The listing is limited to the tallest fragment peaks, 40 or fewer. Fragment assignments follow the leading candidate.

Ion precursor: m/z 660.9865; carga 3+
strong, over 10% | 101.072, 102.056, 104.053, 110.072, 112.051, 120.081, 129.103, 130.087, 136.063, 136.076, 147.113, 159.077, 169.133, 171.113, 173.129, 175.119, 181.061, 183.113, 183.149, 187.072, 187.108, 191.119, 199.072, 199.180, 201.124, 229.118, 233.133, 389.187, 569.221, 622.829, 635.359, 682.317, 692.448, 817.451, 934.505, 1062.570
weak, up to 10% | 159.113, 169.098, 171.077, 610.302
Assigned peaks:
175.119,y1
817.451,y7
610.302,y11++
199.072,b2-H2O
102.056,a1
101.072,imm(Q)
120.081,imm(F)
Proposed sequence: ESAFLDVSGEEGQETVKR
Confidence in the match: tentative
Runners-up: none in contention
Observed mass: 1979.938 Da

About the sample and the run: The sample was obtained from Neurospora crassa. Enzymatic digestion was performed using trypsin. Mass spectrometer used: Q Exactive.